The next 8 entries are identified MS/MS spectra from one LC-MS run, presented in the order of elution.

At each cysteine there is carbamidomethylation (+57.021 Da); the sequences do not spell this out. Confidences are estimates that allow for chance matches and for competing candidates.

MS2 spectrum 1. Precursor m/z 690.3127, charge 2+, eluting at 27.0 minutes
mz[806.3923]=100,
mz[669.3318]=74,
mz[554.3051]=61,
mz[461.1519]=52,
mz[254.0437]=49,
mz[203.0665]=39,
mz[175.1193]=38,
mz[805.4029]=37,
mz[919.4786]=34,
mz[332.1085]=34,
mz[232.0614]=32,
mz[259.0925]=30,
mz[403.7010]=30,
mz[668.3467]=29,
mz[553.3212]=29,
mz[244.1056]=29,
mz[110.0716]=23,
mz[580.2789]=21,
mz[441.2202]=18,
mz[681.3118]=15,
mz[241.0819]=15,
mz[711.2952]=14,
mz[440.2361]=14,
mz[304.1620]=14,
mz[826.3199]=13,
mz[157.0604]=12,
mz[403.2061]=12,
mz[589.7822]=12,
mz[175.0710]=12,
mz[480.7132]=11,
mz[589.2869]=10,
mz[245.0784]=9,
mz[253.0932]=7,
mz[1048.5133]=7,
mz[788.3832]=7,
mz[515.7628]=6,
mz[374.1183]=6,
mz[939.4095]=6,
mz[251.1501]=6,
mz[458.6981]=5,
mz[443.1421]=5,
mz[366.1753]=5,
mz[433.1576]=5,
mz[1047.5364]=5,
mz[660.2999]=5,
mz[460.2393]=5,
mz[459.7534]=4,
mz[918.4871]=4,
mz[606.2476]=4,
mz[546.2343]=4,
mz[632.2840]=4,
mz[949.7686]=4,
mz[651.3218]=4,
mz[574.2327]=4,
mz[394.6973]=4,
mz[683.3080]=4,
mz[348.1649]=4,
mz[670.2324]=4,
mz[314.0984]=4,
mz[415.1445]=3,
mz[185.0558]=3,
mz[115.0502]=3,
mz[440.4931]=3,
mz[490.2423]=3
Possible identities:
1) SDEEIHDLHQ(deam)R (confidence 0.99)
Modified residues: deamidation on Q10; Calculated mass: 1378.6113 Da
Peak assignments: H immonium 110.0716, a2 175.0710, y1 175.1193, b2-H2O 185.0558, b2 203.0665, internal EE-H2O 241.0819, internal DE 245.0784, internal IH 251.1501, internal HD 253.0932, internal EE 259.0925, y2 304.1620, b3-H2O 314.0984, b3 332.1085, internal IHD 366.1753, internal DEE 374.1183, y6-H2O 2+ 394.6973, y6 2+ 403.7010, a4 433.1576, y3 441.2202, b4-H2O 443.1421, y7 2+ 460.2393, b4 461.1519, y8-H2O 2+ 515.7628, y4 554.3051, b5 574.2327, y9-H2O 2+ 580.2789, y9 2+ 589.2869, y5-H2O 651.3218, y5 669.3318, prec-H2O 2+ 681.3118, b6 711.2952, y6-H2O 788.3832, y6 806.3923, b7 826.3199, y7 919.4786, b8 939.4095, y8 1048.5133

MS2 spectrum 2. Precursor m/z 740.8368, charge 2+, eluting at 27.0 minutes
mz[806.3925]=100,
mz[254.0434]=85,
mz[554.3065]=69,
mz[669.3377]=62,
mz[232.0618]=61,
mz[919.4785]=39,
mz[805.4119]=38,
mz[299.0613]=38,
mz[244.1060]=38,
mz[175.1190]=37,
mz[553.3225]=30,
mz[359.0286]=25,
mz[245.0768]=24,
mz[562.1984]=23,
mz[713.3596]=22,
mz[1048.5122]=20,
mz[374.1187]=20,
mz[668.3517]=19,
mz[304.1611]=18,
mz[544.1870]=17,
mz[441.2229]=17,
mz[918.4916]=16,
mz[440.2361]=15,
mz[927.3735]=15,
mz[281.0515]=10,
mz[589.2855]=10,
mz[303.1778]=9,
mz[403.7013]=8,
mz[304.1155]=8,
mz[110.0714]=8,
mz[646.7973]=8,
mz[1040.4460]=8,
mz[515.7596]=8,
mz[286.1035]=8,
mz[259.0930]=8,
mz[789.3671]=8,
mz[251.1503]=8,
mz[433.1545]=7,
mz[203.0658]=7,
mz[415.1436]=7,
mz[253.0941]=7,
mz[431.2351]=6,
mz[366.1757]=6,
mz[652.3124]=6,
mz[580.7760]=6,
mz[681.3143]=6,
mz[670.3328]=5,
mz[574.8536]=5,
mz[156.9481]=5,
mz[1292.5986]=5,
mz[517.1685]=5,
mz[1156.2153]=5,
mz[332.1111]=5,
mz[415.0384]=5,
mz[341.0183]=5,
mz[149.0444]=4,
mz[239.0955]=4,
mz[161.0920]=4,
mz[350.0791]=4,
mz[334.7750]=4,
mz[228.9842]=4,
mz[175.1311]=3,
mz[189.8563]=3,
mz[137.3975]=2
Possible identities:
1) TSDEEIHDLHQ(deam)R (confidence 0.99)
Modified residues: deamidation on Q11; Calculated mass: 1479.6590 Da
Peak assignments: H immonium 110.0714, a2 161.0920, y1 175.1190, internal SD 203.0658, internal DE 245.0768, internal IH 251.1503, internal HD 253.0941, internal EE 259.0930, b3-H2O 286.1035, b3 304.1155, y2 304.1611, internal SDE 332.1111, internal IHD 366.1757, internal DEE 374.1187, y6 2+ 403.7013, b4-H2O 415.1436, b4 433.1545, y3 441.2229, y8-H2O 2+ 515.7596, b5-H2O 544.1870, y4 554.3065, b5 562.1984, y9-NH3 2+ 580.7760, y9 2+ 589.2855, y10 2+ 646.7973, y5-NH3 652.3124, y5 669.3377, y11-H2O 2+ 681.3143, y6-NH3 789.3671, y6 806.3925, y7 919.4785, b8 927.3735, b9 1040.4460, y8 1048.5122, y10 1292.5986

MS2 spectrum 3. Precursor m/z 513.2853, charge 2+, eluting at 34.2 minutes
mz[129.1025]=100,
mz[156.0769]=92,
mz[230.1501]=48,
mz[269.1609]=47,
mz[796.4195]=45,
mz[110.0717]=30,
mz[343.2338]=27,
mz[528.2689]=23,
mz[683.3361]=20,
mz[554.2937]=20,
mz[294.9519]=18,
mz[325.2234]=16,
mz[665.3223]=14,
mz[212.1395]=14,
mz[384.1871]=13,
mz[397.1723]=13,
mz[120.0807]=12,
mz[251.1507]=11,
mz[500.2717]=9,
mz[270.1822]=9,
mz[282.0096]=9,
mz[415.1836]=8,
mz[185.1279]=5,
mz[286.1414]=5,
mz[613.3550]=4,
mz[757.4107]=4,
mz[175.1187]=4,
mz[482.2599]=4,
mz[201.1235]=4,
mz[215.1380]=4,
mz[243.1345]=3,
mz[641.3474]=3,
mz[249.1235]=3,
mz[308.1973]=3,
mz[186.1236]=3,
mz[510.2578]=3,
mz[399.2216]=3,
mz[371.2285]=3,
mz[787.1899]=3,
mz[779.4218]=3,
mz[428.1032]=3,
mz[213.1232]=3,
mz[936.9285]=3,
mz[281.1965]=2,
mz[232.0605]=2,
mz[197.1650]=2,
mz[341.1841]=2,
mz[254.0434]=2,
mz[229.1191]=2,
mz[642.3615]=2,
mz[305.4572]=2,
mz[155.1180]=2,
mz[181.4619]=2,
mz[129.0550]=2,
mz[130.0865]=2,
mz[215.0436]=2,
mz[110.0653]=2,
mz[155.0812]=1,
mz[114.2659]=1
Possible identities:
1) TKIEGLDIH (confidence 0.99)
Modified residues: none; Calculated mass: 1024.5553 Da
Peak assignments: H immonium 110.0717, y1 156.0769, internal LD-CO 201.1235, b2-H2O 212.1395, b2-NH3 213.1232, internal IE-CO 215.1380, internal LD 229.1191, b2 230.1501, internal IE 243.1345, y2-H2O 251.1507, y2 269.1609, internal GLD 286.1414, b3-H2O 325.2234, b3 343.2338, internal KIE 371.2285, y3 384.1871, internal GLDI 399.2216, internal EGLD 415.1836, y5 554.2937, y6-H2O 665.3223, y6 683.3361, b7 757.4107, y7 796.4195

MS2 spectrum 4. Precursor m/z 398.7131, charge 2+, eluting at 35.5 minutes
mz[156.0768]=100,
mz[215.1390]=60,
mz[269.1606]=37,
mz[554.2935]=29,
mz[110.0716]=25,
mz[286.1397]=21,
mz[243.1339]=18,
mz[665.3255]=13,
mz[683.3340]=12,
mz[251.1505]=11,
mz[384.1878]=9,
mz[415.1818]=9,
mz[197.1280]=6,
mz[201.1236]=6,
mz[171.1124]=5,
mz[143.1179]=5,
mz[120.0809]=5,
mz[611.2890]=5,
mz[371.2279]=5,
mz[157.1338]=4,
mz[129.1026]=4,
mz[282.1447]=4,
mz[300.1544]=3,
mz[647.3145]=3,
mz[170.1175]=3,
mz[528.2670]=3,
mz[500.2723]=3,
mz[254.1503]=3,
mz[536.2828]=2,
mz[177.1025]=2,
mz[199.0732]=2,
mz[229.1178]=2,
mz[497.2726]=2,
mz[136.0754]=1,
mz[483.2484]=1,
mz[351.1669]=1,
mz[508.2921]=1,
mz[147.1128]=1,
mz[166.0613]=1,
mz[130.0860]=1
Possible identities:
1) IEGLDIH (confidence 0.99)
Modified residues: none; Calculated mass: 795.4127 Da
Peak assignments: H immonium 110.0716, internal GL-CO 143.1179, y1 156.0768, internal GL 171.1124, internal LD-CO 201.1236, a2 215.1390, internal LD 229.1178, b2 243.1339, y2-H2O 251.1505, y2 269.1606, b3-H2O 282.1447, internal GLD 286.1397, b3 300.1544, y3 384.1878, internal EGLD 415.1818, y4 497.2726, a5 500.2723, b5 528.2670, y5-H2O 536.2828, y5 554.2935, y6-H2O 665.3255, y6 683.3340

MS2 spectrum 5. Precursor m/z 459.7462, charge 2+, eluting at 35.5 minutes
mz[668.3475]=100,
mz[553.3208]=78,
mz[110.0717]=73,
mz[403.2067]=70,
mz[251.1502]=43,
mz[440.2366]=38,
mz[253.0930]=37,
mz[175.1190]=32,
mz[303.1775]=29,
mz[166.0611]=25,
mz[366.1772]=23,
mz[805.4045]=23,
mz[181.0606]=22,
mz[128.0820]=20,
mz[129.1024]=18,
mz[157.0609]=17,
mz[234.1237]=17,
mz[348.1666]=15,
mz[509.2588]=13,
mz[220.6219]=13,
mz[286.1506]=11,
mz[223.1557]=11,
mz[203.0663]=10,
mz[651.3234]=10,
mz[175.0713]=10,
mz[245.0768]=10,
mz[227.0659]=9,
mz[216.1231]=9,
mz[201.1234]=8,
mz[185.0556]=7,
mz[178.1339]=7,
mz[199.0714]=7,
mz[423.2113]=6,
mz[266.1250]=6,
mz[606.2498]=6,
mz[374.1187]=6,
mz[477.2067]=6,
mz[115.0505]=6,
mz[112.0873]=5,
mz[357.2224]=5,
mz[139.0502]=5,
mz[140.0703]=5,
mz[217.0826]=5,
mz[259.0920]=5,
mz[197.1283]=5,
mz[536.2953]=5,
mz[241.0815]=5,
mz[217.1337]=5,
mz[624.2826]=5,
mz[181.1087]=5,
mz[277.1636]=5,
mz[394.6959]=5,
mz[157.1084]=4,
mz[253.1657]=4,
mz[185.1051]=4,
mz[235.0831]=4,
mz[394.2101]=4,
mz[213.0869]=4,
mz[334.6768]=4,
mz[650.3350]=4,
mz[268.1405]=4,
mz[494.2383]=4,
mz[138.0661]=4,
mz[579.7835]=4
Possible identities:
1) IHDLHQR (confidence 0.90)
Modified residues: none; Calculated mass: 917.4831 Da
Peak assignments: H immonium 110.0717, R-NH3 immonium 112.0873, y1-H2O 157.1084, y1 175.1190, a2 223.1557, b2 251.1502, internal HD 253.0930, internal HQ 266.1250, y4 2+ 277.1636, y2-NH3 286.1506, y2 303.1775, y5 2+ 334.6768, b3-H2O 348.1666, b3 366.1772, y6-NH3 2+ 394.6959, y6 2+ 403.2067, y3-NH3 423.2113, y3 440.2366, internal DLHQ 494.2383, y4-NH3 536.2953, y4 553.3208, y5-H2O 650.3350, y5-NH3 651.3234, y5 668.3475, y6 805.4045

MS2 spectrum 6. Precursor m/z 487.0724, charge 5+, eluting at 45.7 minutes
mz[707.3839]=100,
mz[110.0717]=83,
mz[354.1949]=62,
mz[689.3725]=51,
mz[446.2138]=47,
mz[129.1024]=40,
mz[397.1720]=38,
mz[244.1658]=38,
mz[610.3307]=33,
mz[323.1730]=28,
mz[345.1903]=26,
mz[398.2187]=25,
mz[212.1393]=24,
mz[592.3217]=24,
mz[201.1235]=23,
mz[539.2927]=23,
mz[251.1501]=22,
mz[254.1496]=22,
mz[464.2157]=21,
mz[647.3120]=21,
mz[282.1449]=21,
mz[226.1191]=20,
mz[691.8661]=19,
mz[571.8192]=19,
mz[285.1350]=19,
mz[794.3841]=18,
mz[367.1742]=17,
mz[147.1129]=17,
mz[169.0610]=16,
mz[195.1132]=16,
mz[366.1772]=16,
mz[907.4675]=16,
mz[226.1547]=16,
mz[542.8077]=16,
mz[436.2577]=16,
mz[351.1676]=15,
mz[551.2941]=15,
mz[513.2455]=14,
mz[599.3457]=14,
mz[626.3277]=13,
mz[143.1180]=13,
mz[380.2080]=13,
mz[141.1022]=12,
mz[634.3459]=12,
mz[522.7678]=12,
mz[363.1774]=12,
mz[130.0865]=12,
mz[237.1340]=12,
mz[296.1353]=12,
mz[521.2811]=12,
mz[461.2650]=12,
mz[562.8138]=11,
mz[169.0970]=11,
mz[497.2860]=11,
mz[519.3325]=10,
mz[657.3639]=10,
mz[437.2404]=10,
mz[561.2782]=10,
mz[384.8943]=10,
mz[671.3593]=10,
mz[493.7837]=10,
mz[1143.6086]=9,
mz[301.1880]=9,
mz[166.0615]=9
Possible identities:
1) EGLDIHFIHVKPPQLPAGHTPK (confidence 0.90)
Modified residues: none; Calculated mass: 2430.3172 Da
Peak assignments: H immonium 110.0717, y1-H2O 129.1024, y1-NH3 130.0865, internal PA-CO 141.1022, y1 147.1129, b2-H2O 169.0610, internal PA 169.0970, internal PP 195.1132, internal PQ 226.1191, y2-H2O 226.1547, internal HV 237.1340, y2 244.1658, internal IH 251.1501, b3-H2O 282.1449, internal HF 285.1350, internal GHT 296.1353, internal PPQ 323.1730, y7-H2O 2+ 345.1903, y7 2+ 354.1949, internal PAGH 363.1774, internal DIH 366.1772, internal AGHT 367.1742, b4-H2O 397.1720, internal IHF 398.2187, internal PPQL 436.2577, y21 5+ 461.2650, internal FIHV 497.2860, internal DIHF 513.2455, y5-H2O 521.2811, b9-H2O 2+ 522.7678, y5 539.2927, internal PAGHTP 561.2782, y11-H2O 2+ 562.8138, y11 2+ 571.8192, y6-H2O 592.3217, y6 610.3307, b6-H2O 647.3120, y7-H2O 689.3725, y7 707.3839, b7-H2O 794.3841, b8-H2O 907.4675

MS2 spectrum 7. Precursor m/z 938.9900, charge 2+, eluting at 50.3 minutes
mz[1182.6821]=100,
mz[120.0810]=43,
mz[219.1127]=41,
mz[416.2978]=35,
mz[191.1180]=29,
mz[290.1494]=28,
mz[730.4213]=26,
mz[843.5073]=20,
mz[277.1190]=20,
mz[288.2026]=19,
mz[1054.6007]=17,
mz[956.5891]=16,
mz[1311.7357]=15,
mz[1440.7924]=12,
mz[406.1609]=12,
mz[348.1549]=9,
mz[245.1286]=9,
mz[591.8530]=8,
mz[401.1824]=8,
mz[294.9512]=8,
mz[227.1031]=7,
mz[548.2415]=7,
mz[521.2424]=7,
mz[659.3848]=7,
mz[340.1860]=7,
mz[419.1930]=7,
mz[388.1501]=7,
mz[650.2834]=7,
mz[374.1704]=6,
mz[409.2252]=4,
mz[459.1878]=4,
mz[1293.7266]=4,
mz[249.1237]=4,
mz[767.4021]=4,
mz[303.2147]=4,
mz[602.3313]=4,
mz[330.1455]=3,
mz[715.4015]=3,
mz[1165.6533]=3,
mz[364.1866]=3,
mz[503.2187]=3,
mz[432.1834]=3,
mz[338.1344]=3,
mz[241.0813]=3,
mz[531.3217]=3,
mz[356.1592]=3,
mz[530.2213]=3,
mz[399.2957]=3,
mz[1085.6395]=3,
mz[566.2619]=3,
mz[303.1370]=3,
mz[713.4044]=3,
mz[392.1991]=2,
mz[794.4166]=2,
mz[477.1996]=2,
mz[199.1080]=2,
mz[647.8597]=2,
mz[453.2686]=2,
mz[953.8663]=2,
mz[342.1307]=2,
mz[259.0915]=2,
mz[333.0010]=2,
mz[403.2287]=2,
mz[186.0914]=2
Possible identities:
1) FAAFEEPELLAQDIRK (confidence 0.99)
Modified residues: none; Calculated mass: 1875.9731 Da
Peak assignments: F immonium 120.0810, a2 191.1180, internal EP-CO 199.1080, b2 219.1127, internal EP 227.1031, internal EE-H2O 241.0813, internal FE-CO 249.1237, internal EE 259.0915, internal FE 277.1190, b3 290.1494, y2 303.2147, internal AFE-H2O 330.1455, internal PEL 340.1860, internal AFE 348.1549, internal FEE-H2O 388.1501, internal FEE 406.1609, y3 416.2978, internal AAFE 419.1930, internal PELL 453.2686, internal AFEE 477.1996, y4 531.3217, b5 566.2619, y10 2+ 591.8530, y11-NH3 2+ 647.8597, y5 659.3848, y6-NH3 713.4044, y6 730.4213, y13 2+ 794.4166, y7 843.5073, y8 956.5891, y9 1085.6395, y10-NH3 1165.6533, y10 1182.6821, y11-H2O 1293.7266, y11 1311.7357, y12 1440.7924

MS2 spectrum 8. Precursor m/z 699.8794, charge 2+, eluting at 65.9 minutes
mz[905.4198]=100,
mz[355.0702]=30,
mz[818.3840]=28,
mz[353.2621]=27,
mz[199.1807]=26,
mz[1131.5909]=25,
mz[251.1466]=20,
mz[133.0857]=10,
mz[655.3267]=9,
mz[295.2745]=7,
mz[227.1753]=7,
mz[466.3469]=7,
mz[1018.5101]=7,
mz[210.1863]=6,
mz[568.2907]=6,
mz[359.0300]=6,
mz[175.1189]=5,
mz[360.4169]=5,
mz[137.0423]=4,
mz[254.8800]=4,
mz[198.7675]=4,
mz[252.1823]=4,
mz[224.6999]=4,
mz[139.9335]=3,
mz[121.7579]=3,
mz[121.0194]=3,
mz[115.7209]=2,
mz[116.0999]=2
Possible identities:
1) (ac)-PKLISYSYMVR (confidence 0.90)
Modified residues: acetylation on the N-terminus; Calculated mass: 1397.7377 Da
Peak assignments: y1 175.1189, internal LI-CO 199.1807, internal LI 227.1753, y4 568.2907, y5 655.3267, y6 818.3840, y7 905.4198, y8 1018.5101, y9 1131.5909

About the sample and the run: The material is from Homo sapiens. Fragmentation | HCD.